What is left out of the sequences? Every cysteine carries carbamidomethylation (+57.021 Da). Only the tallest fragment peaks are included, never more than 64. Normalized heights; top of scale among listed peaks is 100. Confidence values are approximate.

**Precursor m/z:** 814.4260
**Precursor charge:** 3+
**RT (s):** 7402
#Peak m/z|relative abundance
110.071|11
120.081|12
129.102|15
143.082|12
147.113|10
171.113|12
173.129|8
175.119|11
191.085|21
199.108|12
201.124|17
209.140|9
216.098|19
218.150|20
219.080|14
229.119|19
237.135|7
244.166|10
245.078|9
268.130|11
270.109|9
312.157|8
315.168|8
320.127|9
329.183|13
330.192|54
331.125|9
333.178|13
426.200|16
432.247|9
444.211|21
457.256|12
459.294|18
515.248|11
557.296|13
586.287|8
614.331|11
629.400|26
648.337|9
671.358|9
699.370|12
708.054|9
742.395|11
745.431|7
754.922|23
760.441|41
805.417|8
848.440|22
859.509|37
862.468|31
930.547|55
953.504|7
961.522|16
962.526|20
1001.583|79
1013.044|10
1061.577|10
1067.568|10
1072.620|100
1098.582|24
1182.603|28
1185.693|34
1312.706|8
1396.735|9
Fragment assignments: 147.113 y(1), 218.150 y(2), 333.178 y(3), 432.247 y(4), 848.440 y(8), 961.522 y(9), 1098.582 y(10), 1312.706 y(12), 754.922 y(14)(2+), 862.468 y(17)(2+), 962.526 y(19)(2+), 1013.044 y(20)(2+), 1061.577 y(21)(2+), 708.054 y(21)(3+), 219.080 b(2), 320.127 b(3), 129.102 y(1)-H2O, 201.124 y(2)-NH3, 315.168 y(3)-H2O, 191.085 a(2), 216.098 internal-GGT, 329.183 internal-LGGT, 110.071 imm(H)
Top candidate: SMTPTSLGGTPVTIHLTVTDVDAK (prob. 99%)
Modifications: none
Theoretical neutral mass: 2440.2519 Da
Share of listed intensity explained: 31%
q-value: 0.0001
Measured neutral mass: 2440.256 Da
Residues the ladder does not order: S1-M2, S6-L7, G8-T10, P11-V12, T13-I14, T17-D20
Apparently also in the isolation window: LDSQLAAAVMGIQAIK [z=2] - 229.119 b(2), 444.211 b(4), 459.294 y(4), 557.296 b(5), 629.400 y(6), 699.370 b(7), 760.441 y(7), 859.509 y(8), 930.547 y(9), 1001.583 y(10), 1072.620 y(11)

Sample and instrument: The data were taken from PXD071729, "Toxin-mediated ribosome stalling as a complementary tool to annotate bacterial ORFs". The analysed material came from Mycobacterium tuberculosis H37Rv. The sample was digested using trypsin. MS/MS acquired on Orbitrap Eclipse.